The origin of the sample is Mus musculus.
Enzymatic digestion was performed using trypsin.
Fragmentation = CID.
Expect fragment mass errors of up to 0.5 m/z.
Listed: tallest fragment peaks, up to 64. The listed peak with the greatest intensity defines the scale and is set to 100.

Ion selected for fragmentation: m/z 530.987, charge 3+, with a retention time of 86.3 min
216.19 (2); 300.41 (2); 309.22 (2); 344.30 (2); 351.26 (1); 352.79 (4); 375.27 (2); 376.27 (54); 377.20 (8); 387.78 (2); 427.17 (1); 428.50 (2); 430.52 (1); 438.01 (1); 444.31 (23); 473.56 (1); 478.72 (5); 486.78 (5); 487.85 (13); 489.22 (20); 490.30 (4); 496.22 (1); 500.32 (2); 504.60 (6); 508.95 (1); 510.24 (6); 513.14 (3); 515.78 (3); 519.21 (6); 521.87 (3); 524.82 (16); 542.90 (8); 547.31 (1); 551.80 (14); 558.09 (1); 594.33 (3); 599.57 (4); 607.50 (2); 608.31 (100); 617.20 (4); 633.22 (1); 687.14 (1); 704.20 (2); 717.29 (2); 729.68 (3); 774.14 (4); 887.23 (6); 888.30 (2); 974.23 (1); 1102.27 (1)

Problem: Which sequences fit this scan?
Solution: (+229.16)-DASTLGLSQIK(+229.16)
Certainty: firm, 99%

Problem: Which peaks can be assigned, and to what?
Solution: y1 = 376.27 | y2 = 489.22 | y3 = 617.20 | y4 = 704.20 | y4^2 = 352.79 | b5 = 717.29 | b6 = 774.14 | b6^2 = 387.78 | b7 = 887.23 | b7^2 = 444.31 | b8^2 = 487.85 | b9^2 = 551.80 | b10^2 = 608.31 | b8-H2O^2 = 478.72 | b9-H2O^2 = 542.90 | precursor-H2O^3 = 524.82 | y1 M+1 = 377.20 | y2 M+1 = 490.30 | b7 M+1 = 888.30

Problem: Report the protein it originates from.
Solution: Dual E2 ubiquitin-conjugating enzyme/E3 ubiquitin-protein ligase BIRC6 (Birc6, O88738), residues 3310 to 3320.

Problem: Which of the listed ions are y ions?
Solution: y1, y2, y3 and y4.

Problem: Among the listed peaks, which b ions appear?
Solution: b5, b6, b7, b8, b9 and b10.

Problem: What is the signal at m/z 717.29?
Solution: The peak at m/z 717.29 is the ion b5, which here means the first 5 residues (DASTL), charge 1+.